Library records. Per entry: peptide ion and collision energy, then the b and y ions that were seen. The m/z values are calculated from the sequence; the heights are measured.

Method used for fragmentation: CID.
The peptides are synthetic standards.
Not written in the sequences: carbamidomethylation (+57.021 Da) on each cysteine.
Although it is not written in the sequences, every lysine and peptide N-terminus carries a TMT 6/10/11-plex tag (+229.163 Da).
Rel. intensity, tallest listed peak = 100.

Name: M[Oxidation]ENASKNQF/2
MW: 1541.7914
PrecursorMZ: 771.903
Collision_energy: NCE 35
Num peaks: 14
377.206 15 b1
506.248 30 b2
568.313 35 b6(2+)
620.291 15 b3
625.334 65 b7(2+)
689.363 95 b8(2+)
691.328 30 b4
765.446 15 y4
852.478 55 y5
923.515 45 y6
1037.558 100 y7
1135.618 5 b6
1166.600 50 y8
1249.661 35 b7

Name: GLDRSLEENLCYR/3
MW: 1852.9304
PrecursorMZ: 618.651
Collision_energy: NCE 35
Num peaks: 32
175.119 2 y1
287.192 2 b1
306.152 3 y4(2+)
336.206 10 b4(2+)
338.182 9 y2
379.722 7 b5(2+)
400.276 8 b2
436.264 8 b6(2+)
492.216 3 y7(2+)
498.213 19 y3
500.785 50 b7(2+)
515.303 59 b3
548.758 3 y8(2+)
565.306 51 b8(2+)
592.274 5 y9(2+)
611.297 10 y4
622.328 22 b9(2+)
670.325 100 y10(2+)
671.404 17 b4
678.870 41 b10(2+)
725.340 46 y5
727.838 8 y11(2+)
758.885 63 b11(2+)
784.380 7 y12(2+)
840.417 49 b12(2+)
854.383 48 y6
871.520 1 b6
983.425 21 y7
1000.562 2 b7
1096.509 7 y8
1183.541 12 y9
1243.648 2 b9

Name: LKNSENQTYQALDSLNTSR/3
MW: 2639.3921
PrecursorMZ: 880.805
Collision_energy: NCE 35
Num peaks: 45
343.254 5 b1
363.199 3 y3
407.781 3 b3(2+)
451.297 4 b4(2+)
477.242 15 y4
488.757 2 y9(2+)
515.818 16 b5(2+)
552.786 1 y10(2+)
572.840 20 b6(2+)
590.326 9 y5
634.318 3 y11(2+)
636.869 49 b7(2+)
677.358 97 y6
684.841 3 y12(2+)
700.512 10 b2
748.871 4 y13(2+)
768.925 41 b9(2+)
792.385 47 y7
805.892 5 y14(2+)
814.555 10 b3
832.954 61 b10(2+)
868.473 17 b11(2+)
870.413 12 y15(2+)
901.587 3 b4
905.469 47 y8
913.929 2 y16(2+)
925.015 19 b12(2+)
970.951 2 y17(2+)
976.506 52 y9
982.528 100 b13(2+)
1026.044 8 b14(2+)
1030.630 10 b5
1082.586 7 b15(2+)
1104.564 46 y10
1144.673 9 b6
1149.580 11 y18(2+)
1190.131 5 b17(2+)
1233.647 19 b18(2+)
1267.628 26 y11
1272.731 8 b7
1368.675 15 y12
1373.779 4 b8
1496.734 3 y13
1536.842 5 b9
1610.777 6 y14

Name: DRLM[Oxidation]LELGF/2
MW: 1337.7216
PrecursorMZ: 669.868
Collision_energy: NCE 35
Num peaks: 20
223.108 3 y2
336.192 4 y3
345.197 13 b1
381.212 3 b4(2+)
437.755 4 b5(2+)
465.234 4 y4
497.773 2 y8(2+)
501.298 8 b2
502.276 44 b6(2+)
558.818 36 b7(2+)
578.318 18 y5
587.329 100 b8(2+)
614.382 7 b3
761.418 3 b4
838.438 2 y7
874.502 3 b5
994.539 10 y8
1003.544 6 b6
1116.628 5 b7
1173.650 3 b8

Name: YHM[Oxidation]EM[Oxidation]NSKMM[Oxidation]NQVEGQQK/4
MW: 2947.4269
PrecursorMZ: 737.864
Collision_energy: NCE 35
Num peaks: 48
252.671 1 y2(2+)
316.700 1 y3(2+)
345.211 3 y4(2+)
376.276 22 y1
393.234 1 b1
403.689 1 b4(2+)
409.732 2 y5(2+)
459.266 1 y6(2+)
477.207 2 b5(2+)
504.334 28 y2
530.292 3 b2
534.228 1 b6(2+)
548.265 2 b9(3+)
577.744 2 b7(2+)
597.276 6 b10(3+)
632.393 11 y3
635.291 9 b11(3+)
653.835 2 y9(2+)
666.017 3 y13(3+)
677.328 1 b3
677.977 64 b12(3+)
689.414 60 y4
711.000 100 b13(3+)
715.029 8 y14(3+)
719.355 11 y10(2+)
754.014 21 b14(3+)
756.373 3 b8(2+)
773.021 19 b15(3+)
806.370 6 b4
815.707 52 b16(3+)
818.457 40 y5
821.893 9 b9(2+)
852.741 6 y17(3+)
858.393 38 b17(3+)
895.411 6 b10(2+)
897.984 1 y11(2+)
917.525 9 y6
941.500 2 y12(2+)
952.432 8 b11(2+)
953.406 4 b5
998.521 3 y13(2+)
1016.462 7 b12(2+)
1045.584 1 y7
1065.996 19 b13(2+)
1067.449 6 b6
1130.517 19 b14(2+)
1159.627 6 y8
1223.057 2 b16(2+)

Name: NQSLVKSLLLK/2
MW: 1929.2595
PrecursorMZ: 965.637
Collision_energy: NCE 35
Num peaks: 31
344.213 13 b1
376.276 85 y1
401.784 3 y5(2+)
472.272 26 b2
489.360 64 y2
559.304 31 b3
564.861 4 b6(2+)
580.413 7 y6(2+)
602.444 38 y3
608.377 20 b7(2+)
629.947 8 y7(2+)
664.919 40 b8(2+)
672.388 43 b4
686.489 9 y8(2+)
715.528 18 y4
721.461 100 b9(2+)
730.005 17 y9(2+)
771.456 51 b5
778.003 78 b10(2+)
794.034 29 y10(2+)
802.560 72 y5
1128.714 58 b6
1159.818 68 y6
1215.746 23 b7
1258.886 41 y7
1328.830 46 b8
1371.970 26 y8
1441.914 81 b9
1459.002 25 y9
1554.998 85 b10
1587.061 16 y10

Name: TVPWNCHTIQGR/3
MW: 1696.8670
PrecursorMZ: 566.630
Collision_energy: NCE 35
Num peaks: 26
175.119 3 y1
232.140 9 y2
287.669 3 y5(2+)
331.218 12 b1
356.198 21 y6(2+)
360.199 23 y3
430.286 100 b2
436.214 13 y7(2+)
473.283 62 y4
493.235 17 y8(2+)
527.339 6 b3
574.331 94 y5
586.275 3 y9(2+)
613.303 30 b8(2+)
634.801 31 y10(2+)
669.845 8 b9(2+)
684.336 6 y11(2+)
711.390 70 y6
713.418 52 b4
733.874 21 b10(2+)
762.385 16 b11(2+)
827.461 47 b5
871.420 27 y7
985.463 12 y8
987.492 32 b6
1171.542 1 y9

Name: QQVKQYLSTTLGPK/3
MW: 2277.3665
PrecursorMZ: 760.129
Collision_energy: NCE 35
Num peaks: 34
237.168 2 y2(2+)
265.679 2 y3(2+)
358.229 10 b1
376.276 40 y1
471.810 14 b4(2+)
473.328 52 y2
486.287 8 b2
523.326 1 y8(2+)
530.350 87 y3
535.840 34 b5(2+)
585.356 9 b3
604.858 2 y9(2+)
617.371 74 b6(2+)
643.434 37 y4
673.913 89 b7(2+)
717.429 58 b8(2+)
744.482 39 y5
767.953 18 b9(2+)
818.477 62 b10(2+)
845.529 100 y6
847.516 17 y11(2+)
875.019 60 b11(2+)
897.050 7 y12(2+)
903.530 74 b12(2+)
932.561 41 y7
942.614 7 b4
952.056 8 b13(2+)
961.080 9 y13(2+)
1045.646 18 y8
1208.709 6 y9
1233.736 2 b6
1336.767 2 y10
1346.820 6 b7
1534.899 2 b9